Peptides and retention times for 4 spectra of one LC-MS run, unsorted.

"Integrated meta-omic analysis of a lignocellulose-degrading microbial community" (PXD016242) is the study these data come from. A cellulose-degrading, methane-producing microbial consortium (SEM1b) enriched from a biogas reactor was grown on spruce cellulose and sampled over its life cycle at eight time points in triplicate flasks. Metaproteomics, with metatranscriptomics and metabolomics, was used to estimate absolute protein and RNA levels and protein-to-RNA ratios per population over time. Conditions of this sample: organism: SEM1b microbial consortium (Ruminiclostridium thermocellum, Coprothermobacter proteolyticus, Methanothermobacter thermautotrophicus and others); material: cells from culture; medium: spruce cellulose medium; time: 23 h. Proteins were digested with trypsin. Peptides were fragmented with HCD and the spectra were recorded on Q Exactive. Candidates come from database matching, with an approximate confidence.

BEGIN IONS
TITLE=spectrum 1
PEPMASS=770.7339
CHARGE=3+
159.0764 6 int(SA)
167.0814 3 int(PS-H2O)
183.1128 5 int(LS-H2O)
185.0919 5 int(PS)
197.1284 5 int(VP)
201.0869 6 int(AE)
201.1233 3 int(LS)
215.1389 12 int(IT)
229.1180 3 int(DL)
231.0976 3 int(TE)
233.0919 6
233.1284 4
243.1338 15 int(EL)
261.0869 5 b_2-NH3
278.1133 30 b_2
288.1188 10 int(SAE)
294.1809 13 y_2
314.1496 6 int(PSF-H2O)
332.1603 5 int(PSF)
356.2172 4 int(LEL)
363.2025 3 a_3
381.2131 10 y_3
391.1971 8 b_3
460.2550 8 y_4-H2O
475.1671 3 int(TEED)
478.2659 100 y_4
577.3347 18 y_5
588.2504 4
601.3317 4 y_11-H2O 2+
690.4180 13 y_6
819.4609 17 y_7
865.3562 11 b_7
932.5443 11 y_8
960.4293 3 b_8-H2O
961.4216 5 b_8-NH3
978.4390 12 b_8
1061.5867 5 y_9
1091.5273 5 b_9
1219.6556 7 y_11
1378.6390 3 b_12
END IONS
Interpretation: YNITEEDLLSAELELVPSFK (firm, 99%)
Recorded at 69.0 min

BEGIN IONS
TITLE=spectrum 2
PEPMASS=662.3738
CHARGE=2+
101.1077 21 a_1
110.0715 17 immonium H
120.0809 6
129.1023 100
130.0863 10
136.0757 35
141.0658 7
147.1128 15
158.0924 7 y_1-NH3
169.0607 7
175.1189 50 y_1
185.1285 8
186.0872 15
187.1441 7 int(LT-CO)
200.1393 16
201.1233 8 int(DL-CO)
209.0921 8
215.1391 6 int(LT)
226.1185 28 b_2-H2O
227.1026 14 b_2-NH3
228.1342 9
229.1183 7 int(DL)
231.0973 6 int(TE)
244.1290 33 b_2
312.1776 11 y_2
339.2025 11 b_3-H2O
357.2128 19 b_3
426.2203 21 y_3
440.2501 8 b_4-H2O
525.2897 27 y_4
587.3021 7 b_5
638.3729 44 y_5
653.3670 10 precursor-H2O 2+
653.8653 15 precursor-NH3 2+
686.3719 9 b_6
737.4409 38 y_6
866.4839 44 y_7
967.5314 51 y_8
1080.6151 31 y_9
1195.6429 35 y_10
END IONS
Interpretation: KDLTEVLVNHR (firm, 99%)
Recorded at 20.7 min

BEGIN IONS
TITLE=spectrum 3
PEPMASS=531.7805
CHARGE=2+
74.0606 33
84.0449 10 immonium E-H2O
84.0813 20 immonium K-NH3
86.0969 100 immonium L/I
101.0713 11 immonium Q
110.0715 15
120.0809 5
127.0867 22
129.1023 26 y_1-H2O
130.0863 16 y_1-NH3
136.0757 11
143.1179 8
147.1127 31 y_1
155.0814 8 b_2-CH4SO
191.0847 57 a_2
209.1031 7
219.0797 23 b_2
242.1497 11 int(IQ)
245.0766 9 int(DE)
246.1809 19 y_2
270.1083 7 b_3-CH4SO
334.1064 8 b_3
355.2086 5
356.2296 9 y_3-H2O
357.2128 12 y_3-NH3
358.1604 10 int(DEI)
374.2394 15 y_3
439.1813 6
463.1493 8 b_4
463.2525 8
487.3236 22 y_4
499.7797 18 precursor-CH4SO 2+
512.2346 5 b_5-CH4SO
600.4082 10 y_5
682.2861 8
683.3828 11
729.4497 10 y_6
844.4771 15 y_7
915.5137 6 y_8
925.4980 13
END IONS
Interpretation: M(ox)ADEIIQVK (firm, 99%)
Recorded at 23.1 min

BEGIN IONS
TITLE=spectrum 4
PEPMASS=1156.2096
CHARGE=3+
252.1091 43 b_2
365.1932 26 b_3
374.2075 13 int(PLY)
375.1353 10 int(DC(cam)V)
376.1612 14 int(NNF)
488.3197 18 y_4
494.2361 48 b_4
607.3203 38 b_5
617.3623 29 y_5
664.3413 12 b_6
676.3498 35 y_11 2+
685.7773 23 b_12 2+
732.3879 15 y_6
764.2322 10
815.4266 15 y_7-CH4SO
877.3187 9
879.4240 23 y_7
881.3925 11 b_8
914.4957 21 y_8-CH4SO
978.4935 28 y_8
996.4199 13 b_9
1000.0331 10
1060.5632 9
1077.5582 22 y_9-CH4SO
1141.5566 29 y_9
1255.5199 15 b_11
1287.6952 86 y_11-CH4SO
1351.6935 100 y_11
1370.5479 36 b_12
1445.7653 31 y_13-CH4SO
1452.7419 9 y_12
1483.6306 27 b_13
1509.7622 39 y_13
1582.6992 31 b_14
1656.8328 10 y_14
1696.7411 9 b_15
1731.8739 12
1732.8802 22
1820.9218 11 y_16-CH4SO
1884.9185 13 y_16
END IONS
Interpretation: NHLEIGGC(cam)DC(cam)VDLVNNFGTPLYVM(ox)DESLIR (firm, 99%)
Recorded at 55.9 min